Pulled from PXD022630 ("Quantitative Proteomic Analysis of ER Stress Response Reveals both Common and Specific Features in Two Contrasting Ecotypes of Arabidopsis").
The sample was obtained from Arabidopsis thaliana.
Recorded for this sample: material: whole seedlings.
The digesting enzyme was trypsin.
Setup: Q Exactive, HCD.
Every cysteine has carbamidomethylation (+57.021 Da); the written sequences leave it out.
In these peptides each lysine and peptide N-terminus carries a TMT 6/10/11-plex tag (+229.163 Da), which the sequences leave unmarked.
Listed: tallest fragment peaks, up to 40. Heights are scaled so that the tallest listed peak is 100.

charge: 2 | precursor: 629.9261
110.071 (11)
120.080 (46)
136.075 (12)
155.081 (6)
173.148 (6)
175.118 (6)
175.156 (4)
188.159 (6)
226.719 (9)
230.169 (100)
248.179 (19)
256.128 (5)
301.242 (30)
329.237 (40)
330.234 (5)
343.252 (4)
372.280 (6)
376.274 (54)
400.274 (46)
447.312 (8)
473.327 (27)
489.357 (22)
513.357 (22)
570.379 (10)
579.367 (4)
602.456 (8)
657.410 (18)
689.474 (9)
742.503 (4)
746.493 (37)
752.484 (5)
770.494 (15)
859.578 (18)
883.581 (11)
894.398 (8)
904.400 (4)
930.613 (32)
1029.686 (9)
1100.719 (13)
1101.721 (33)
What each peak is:
m/z 230.169: whole tag
m/z 301.242: a1
m/z 329.237: b1
m/z 330.234: b1 isotope
m/z 372.280: a2
m/z 376.274: y1
m/z 400.274: b2
m/z 489.357: y2
m/z 513.357: b3
m/z 570.379: b4
m/z 657.410: b5
m/z 689.474: y4
m/z 742.503: a6
m/z 746.493: y5
m/z 752.484: b6-H2O
m/z 770.494: b6
m/z 859.578: y6
m/z 883.581: b7
m/z 930.613: y7
Ranked matches:
1) VAIGSLLK (high, 99%)
PTMs: only the fixed ones; Bonds covered: 7 of 7